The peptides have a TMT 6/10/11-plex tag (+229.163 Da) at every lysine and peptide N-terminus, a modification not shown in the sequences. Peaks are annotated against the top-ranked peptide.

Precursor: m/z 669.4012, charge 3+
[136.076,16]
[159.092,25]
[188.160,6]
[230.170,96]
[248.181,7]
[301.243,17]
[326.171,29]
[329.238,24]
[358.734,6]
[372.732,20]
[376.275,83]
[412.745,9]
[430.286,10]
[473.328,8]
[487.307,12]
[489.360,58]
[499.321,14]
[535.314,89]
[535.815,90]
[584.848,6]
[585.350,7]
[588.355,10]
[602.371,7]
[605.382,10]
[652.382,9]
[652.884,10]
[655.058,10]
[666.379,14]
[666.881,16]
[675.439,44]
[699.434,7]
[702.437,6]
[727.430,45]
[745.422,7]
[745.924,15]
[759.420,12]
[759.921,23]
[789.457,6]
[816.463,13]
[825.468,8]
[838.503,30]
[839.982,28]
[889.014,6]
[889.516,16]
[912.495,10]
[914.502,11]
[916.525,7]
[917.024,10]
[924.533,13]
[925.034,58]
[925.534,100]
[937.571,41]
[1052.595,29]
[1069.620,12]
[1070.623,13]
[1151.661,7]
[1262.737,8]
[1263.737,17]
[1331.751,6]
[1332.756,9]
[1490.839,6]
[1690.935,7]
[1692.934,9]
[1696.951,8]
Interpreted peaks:
376.275: y1
489.360: y2
675.439: y3
838.503: y4
937.571: y5
1052.595: y6
1262.737: y8
329.238: b1
430.286: b2
487.307: b3
588.355: b4
372.732: b5++
1069.620: b8
535.314: b8++
584.848: b9++
1331.751: b10
666.379: b10++
759.420: b11++
727.430: b5-NH3
412.745: b6-NH3++
1151.661: b9-NH3
301.243: a1
326.171: int(PLD)
136.076: imm. Y
159.092: imm. W
230.170: intact tag
535.815: b8++ isotope
585.350: b9++ isotope
666.881: b10++ isotope
1070.623: b8 isotope
1332.756: b10 isotope
Likeliest peptide: VTGTRPLDVYWLK
Confidence: 0.99
Formula: C89[13C]8H154N20[15N]2O23; Calculated mass: 2005.1766 Da; Backbone bonds with an ion: 11 of 12; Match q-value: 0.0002; Observed mass: 2005.182 Da; Order taken from the database: P6-L7

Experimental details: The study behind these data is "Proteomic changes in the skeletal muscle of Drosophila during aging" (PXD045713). The sample was obtained from Drosophila melanogaster. Sample conditions: run type: fraction series; strain: w1118; material: thorax (skeletal muscle), male; mixed conditions: age 1 week and 8 weeks; fraction: 12. The digesting enzyme was trypsin. Spectra from Orbitrap Fusion, fragmentation method HCD.